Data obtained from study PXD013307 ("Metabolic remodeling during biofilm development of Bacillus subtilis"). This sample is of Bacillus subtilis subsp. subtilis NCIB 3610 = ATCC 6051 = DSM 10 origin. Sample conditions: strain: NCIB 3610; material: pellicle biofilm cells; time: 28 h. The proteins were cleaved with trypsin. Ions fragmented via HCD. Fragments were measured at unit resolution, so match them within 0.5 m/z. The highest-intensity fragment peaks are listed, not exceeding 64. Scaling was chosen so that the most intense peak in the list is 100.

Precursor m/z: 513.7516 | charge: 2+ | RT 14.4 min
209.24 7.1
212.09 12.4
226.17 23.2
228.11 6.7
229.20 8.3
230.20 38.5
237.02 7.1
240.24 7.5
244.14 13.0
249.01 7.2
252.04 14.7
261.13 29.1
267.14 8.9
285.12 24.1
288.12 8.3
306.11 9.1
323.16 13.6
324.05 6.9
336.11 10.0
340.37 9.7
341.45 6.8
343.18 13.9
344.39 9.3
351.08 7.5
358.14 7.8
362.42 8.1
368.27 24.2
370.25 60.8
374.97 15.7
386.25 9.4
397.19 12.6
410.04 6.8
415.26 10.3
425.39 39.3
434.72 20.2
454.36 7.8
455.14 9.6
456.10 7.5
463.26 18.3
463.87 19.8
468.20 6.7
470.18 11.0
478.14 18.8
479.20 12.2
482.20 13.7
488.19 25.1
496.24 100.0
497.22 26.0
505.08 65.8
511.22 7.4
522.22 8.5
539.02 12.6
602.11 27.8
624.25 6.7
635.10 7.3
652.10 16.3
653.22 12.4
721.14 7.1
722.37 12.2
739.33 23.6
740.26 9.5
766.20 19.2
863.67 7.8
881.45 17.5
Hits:
#1 TGEHNLNNK (very high)
Chemical formula: C41H67N15O16
Theoretical neutral mass: 1025.4890 Da
Mass error: -0.4 ppm
Share of listed intensity explained: 35%
Protein match: Minor teichoic acid biosynthesis protein GgaB (ggaB, P46918)
Position in protein: 136-144
Measured neutral mass: 1025.489 Da
Order not fixed by the main ion series: N8-K9
Labelled peaks: 261.13 -> y2+; 288.12 -> b3+; 358.14 -> y3-NH3+; 370.25 -> y6++; 374.97 -> y3+; 434.72 -> y7++; 463.26 -> y8++; 488.19 -> y4+; 505.08 -> p-H2O++; 539.02 -> b5+; 602.11 -> y5+; 624.25 -> a6+; 635.10 -> b6-NH3+; 652.10 -> b6+; 739.33 -> y6+; 740.26 -> y6+ M+1; 766.20 -> b7+